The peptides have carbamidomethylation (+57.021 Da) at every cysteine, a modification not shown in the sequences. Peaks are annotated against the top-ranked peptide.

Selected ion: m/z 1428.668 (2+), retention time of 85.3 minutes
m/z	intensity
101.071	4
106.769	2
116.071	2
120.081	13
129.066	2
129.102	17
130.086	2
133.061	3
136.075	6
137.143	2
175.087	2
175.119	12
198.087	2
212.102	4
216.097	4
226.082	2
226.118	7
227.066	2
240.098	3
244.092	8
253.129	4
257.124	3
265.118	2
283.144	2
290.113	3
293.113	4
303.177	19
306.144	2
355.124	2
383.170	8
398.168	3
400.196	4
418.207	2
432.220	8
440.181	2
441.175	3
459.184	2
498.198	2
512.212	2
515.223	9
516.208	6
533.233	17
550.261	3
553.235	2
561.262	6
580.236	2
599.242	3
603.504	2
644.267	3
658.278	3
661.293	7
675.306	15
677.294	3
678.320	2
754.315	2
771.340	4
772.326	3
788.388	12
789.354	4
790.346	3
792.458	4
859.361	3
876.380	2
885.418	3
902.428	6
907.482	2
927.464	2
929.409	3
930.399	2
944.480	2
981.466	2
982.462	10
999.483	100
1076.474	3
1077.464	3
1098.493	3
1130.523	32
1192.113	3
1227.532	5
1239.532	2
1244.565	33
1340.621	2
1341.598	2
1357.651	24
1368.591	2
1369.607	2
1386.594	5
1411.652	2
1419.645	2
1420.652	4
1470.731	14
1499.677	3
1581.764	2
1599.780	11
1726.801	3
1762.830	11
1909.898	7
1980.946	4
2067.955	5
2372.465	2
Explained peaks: {"101.071": "immonium Q", "120.081": "immonium F", "136.075": "immonium Y", "175.119": "y_1", "198.087": "internal-QS-H2O", "212.102": "internal-PN", "216.097": "internal-QS", "244.092": "internal-DQ", "257.124": "internal-QQ", "265.118": "internal-YE-CO", "290.113": "b_2", "293.113": "internal-YE", "303.177": "y_2", "306.144": "internal-SAF", "400.196": "b_3-H2O", "418.207": "b_3", "432.220": "y_3", "440.181": "internal-FYE", "459.184": "internal-DQQS", "515.223": "b_4-H2O", "516.208": "b_4-NH3", "533.233": "b_4", "561.262": "y_4", "644.267": "b_5-NH3", "658.278": "y_5-NH3", "661.293": "b_5", "675.306": "y_5", "771.340": "b_6-H2O", "772.326": "b_6-NH3", "788.388": "y_6", "789.354": "b_6", "859.361": "b_7-NH3", "876.380": "b_7", "902.428": "y_7", "929.409": "b_8-H2O", "930.399": "b_8-NH3", "981.466": "y_8-H2O", "982.462": "y_8-NH3", "999.483": "y_8", "1076.474": "b_9-H2O", "1077.464": "b_9-NH3", "1130.523": "y_9", "1227.532": "y_10-NH3", "1239.532": "b_10-H2O", "1244.565": "y_10", "1340.621": "y_11-NH3", "1341.598": "b_22^2+", "1357.651": "y_11", "1368.591": "b_11-H2O", "1386.594": "b_11", "1470.731": "y_12", "1499.677": "b_12", "1581.764": "y_13-H2O", "1599.780": "y_13", "1726.801": "b_14", "1762.830": "y_14", "1909.898": "y_15", "1980.946": "y_16"}
Best hit: (fo)-FNKDQQSAFYEILNMPNLNEEQR
How sure: 85%
Modified residues: formylation on the N-terminus | Elemental formula: C124H186N34O42S | Bonds covered: 21 of 22 | Order not fixed by the main ion series: F1-N2

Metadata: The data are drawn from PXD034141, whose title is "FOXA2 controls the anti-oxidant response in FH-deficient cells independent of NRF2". The sample derives from Mus musculus. For digestion, trypsin was used. Run on Q Exactive HF, fragmented with HCD.